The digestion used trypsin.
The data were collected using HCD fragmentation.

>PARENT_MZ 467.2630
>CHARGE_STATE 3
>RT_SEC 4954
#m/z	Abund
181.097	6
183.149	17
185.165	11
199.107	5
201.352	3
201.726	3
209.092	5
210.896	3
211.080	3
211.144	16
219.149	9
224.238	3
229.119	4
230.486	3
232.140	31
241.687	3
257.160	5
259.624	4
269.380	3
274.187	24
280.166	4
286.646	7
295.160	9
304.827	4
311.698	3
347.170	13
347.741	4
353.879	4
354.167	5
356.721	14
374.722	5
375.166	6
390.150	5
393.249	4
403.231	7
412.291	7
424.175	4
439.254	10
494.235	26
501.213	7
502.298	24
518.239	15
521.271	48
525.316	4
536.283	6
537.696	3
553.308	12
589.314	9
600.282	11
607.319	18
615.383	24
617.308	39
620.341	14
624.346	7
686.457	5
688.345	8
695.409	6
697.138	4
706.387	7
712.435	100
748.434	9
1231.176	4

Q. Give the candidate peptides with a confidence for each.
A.
#1 KAM[Oxidation]GNVAPLVEVR - 0.99

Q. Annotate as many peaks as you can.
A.
274.187,y2
403.231,y3
502.298,y4
615.383,y5
712.435,y6
356.721,y6^2
518.239,b5
259.624,b5^2
617.308,b6
688.345,b7
257.160,y2-NH3
695.409,y6-NH3
501.213,b5-NH3
553.308,b6-CH4SO
600.282,b6-NH3
624.346,b7-CH4SO
589.314,a6
183.149,PL-CO internal
211.144,PL internal
229.119,VE internal
439.254,PLVE internal

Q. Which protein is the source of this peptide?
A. Small ribosomal subunit protein uS7 (rpsG, P59060), residues 64 to 76.

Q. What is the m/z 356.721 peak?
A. m/z 356.721 represents y6^2, namely the last 6 residues (PLVEVR), charge 2+.

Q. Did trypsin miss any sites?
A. The peptide has 1, after K1.

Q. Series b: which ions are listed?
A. b5, b6 and b7.